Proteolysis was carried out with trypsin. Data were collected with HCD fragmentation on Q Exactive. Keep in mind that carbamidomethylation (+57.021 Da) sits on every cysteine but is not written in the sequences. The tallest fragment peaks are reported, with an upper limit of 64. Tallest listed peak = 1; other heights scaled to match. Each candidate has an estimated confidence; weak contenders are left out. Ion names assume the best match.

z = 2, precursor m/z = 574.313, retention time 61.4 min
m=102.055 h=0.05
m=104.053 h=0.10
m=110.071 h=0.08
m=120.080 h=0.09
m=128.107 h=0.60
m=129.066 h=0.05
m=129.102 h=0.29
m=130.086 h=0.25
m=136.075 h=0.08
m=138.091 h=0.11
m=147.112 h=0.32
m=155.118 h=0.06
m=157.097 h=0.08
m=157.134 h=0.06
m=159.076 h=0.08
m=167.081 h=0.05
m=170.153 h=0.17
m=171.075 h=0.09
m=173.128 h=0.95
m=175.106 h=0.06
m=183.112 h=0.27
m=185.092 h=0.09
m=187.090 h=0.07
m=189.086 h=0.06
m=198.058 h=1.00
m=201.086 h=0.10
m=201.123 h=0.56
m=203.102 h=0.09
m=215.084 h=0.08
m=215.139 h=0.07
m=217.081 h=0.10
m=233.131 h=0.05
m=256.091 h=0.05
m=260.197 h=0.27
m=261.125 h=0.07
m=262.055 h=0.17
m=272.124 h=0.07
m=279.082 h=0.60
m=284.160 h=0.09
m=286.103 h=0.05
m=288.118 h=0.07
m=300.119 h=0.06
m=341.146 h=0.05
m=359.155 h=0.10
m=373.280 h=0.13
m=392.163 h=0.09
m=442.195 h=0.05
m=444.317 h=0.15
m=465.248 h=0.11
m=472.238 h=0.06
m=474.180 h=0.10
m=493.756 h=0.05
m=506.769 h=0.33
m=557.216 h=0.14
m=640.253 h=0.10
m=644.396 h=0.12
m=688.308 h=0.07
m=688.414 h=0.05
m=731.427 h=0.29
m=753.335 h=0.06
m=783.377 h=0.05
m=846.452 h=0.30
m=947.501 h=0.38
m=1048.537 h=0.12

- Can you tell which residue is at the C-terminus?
  K = lysine.

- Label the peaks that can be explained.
  173.128 → a2
201.123 → b2
947.501 → y9
147.112 → y1
846.452 → y8
129.102 → y1-H2O
731.427 → y7
183.112 → b2-H2O
260.197 → y2
130.086 → y1-NH3
444.317 → y4
373.280 → y3
644.396 → y6
465.248 → y9-H2O²⁺
201.086 → int AE
359.155 → int SAEA
217.081 → int TD
284.160 → b3-H2O
203.102 → int TT
185.092 → int TT-H2O
159.076 → int SA
272.124 → int AEA
288.118 → int SAE
189.086 → int TD-CO
175.106 → int TT-CO
102.055 → immonium E

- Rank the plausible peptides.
  VTTDSAEAILK, very high, 99%

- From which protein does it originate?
  Isocitrate dehydrogenase [NADP] (DASC09_058140, A0AAV5QV52, Saccharomycopsis crataegensis), residues 58 to 68.